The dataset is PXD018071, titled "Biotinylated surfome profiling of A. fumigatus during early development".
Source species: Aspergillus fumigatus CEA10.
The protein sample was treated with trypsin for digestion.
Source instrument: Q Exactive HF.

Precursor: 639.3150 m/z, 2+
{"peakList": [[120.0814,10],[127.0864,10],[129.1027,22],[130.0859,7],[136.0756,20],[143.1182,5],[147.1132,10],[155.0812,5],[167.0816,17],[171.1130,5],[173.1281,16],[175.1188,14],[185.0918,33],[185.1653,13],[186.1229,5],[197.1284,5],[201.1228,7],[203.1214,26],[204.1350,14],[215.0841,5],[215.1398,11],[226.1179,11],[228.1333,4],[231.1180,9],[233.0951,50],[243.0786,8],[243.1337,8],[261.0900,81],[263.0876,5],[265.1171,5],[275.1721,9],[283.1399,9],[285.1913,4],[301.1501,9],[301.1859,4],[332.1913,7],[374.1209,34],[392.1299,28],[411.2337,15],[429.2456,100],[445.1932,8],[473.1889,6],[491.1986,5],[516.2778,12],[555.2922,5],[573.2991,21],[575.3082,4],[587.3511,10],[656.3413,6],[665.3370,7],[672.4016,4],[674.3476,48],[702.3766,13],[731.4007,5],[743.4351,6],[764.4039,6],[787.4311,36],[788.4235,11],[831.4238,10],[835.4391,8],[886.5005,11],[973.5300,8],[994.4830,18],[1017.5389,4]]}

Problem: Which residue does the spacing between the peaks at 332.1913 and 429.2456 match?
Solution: The gap is 97.0543, which matches proline (P), residue mass 97.0528.

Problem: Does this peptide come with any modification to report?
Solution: No, none to report.

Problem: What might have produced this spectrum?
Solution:
#1 EMMVITGSPGAGK (99%)

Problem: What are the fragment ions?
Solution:
  127.09 int(PG-CO)
  129.10 y1-H2O
  130.09 y1-NH3
  147.11 y1
  155.08 int(PG)
  167.08 int(SP-H2O)
  185.09 int(SP)
  186.12 y2-H2O
  197.13 int(IT-H2O)
  203.12 int(MV-CO)
  204.14 y2
  215.14 int(IT)
  226.12 int(PGA)
  231.12 int(MV)
  233.10 a2
  243.08 b2-H2O
  261.09 b2
  263.09 int(MM)
  275.17 y3
  283.14 int(PGAG)
  332.19 y4
  374.12 b3-H2O
  392.13 b3
  429.25 y5
  473.19 b4-H2O
  491.20 b4
  516.28 y6
  555.29 y7-H2O
  573.30 y7
  656.34 y8-H2O
  674.35 y8
  787.43 y9
  886.50 y10
  1017.54 y11

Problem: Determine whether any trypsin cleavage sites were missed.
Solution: It has none.

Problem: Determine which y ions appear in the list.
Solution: y1, y2, y3, y4, y5, y6, y7, y8, y9, y10 and y11.

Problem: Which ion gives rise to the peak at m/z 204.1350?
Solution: m/z 204.1350, ion y2, the last 2 residues (GK), charge 1+.

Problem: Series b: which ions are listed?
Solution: b2, b3 and b4.